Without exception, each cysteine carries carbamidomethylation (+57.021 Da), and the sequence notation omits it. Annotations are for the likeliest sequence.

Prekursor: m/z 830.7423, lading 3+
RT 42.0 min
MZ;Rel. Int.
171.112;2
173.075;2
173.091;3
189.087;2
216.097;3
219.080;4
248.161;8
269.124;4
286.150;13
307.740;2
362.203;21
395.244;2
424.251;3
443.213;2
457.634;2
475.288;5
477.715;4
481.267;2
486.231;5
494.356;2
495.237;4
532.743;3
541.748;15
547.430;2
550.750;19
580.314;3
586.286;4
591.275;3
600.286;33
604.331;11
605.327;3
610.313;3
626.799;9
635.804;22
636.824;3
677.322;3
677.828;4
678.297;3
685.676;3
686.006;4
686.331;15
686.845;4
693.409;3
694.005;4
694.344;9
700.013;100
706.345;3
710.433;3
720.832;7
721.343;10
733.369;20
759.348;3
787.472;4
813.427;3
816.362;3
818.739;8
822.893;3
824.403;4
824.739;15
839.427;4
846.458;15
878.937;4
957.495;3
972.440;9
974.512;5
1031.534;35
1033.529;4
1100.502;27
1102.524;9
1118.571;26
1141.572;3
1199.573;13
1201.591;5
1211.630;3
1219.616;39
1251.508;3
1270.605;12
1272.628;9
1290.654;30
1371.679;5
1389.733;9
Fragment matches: internal VA at 171.112 | y3-NH3++ at 173.091 | internal TS at 189.087 | internal SQ at 216.097 | y2 at 248.161 | b2-NH3 at 269.124 | b2 at 286.150 | y3 at 362.203 | b9++ at 443.213 | y4 at 475.288 | b10-H2O++ at 477.715 | b11-H2O++ at 541.748 | b11++ at 550.750 | b12-H2O++ at 591.275 | b12++ at 600.286 | y5 at 604.331 | y11++ at 610.313 | b13-H2O++ at 626.799 | b13++ at 635.804 | y12-H2O++ at 636.824 | b14-H2O++ at 677.322 | b14-NH3++ at 677.828 | b14++ at 686.331 | y13-NH3++ at 686.845 | b15-H2O++ at 720.832 | b15-NH3++ at 721.343 | y6 at 733.369 | parent-H2O+++ at 824.403 | parent-NH3+++ at 824.739 | y7 at 846.458 | b18++ at 878.937 | y8-NH3 at 957.495 | b10 at 972.440 | y8 at 974.512 | y9 at 1031.534 | b11 at 1100.502 | y22++ at 1102.524 | y10 at 1118.571 | b12 at 1199.573 | y11-H2O at 1201.591 | y11 at 1219.616 | b13 at 1270.605 | y12-H2O at 1272.628 | y12 at 1290.654 | y13 at 1389.733
Interpretation: ERPPSSSSGSQVATSGQLEEINTK picked at isotope +1
Certainty: 90%
Other possibilities: none in contention
Elemental formula: C101H169N31O42 | Calculated mass: 2488.2041 Da | Explained intensity: 70% | Cleavages seen: 15 of 23 | Species: Homo sapiens | Neutral mass: 2489.205 Da (M+1 peak) | Stretches of unproven order: E1-R2, P3-G9, T23-K24

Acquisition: The analysed material came from Homo sapiens. Sample details: strain: U2OS; extract: His10-SUMO-2 conjugate purification (denaturing). Protein cleavage by trypsin. Fragmentation used: HCD.